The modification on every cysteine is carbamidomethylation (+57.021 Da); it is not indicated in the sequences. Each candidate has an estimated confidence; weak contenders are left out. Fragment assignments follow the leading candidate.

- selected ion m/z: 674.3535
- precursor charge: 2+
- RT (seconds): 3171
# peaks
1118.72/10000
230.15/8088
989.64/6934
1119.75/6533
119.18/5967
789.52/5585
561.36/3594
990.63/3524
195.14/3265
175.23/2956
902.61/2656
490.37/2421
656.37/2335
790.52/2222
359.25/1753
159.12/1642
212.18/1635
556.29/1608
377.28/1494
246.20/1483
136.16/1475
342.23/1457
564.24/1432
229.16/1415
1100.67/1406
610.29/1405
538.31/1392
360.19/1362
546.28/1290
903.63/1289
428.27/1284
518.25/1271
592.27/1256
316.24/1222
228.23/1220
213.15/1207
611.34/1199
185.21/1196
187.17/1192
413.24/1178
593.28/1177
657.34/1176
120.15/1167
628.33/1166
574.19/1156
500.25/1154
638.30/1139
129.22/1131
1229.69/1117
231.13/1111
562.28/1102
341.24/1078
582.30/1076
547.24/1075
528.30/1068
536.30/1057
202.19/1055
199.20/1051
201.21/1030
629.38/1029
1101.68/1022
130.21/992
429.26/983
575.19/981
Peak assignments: y1 (175.23), a2 (202.19), b2-H2O (212.18), y2-H2O (228.23), y2-NH3 (229.16), b2 (230.15), y2 (246.20), b3-H2O (341.24), b3-NH3 (342.23), b3 (359.25), y3 (377.28), b4-H2O (428.27), y4 (490.37), y5 (561.36), y5 M+1 (562.28), b6-H2O (656.37), y7 (789.52), y7 M+1 (790.52), y8 (902.61), y8 M+1 (903.63), y9 (989.64), y9 M+1 (990.63), y10-H2O (1100.67), y10 (1118.72), y10 M+1 (1119.75), y11-NH3 (1229.69)
Proposed sequence: TQESLDLALMAR
Est. probability: 99%
Not ruled out: none close
Calculated mass: 1346.6864 Da
Backbone bonds with an ion: 9 of 11
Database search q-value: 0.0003
Protein: Uncharacterized protein (Tb07.5F10.840, Q57UM3)
Protein positions: 231-242
Taxon: Trypanosoma brucei
Precursor neutral mass: 1346.692 Da

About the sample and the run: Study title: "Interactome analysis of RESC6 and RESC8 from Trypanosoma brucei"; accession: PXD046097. The sample comes from Trypanosoma brucei. Biotin labelling (100 µM, 20 min), mitochondrial isolation, streptavidin bead pulldown, SDS-aided on-bead precipitation and trypsin digestion; nano-LC on a 65 cm CSH C18 column, Orbitrap Fusion Lumos, DDA with HCD and ion trap MS2. Sample conditions: strain: procyclic form 29-13; material: mitochondrial extract; extract: streptavidin pulldown of biotinylated proteins; genotype: RESC6-TurboID, RESC14 RNAi. Digestion: trypsin. The measurements used Orbitrap Fusion Lumos as the mass spectrometer and HCD for fragmentation. The fragment scans are low resolution (about ±0.5 m/z).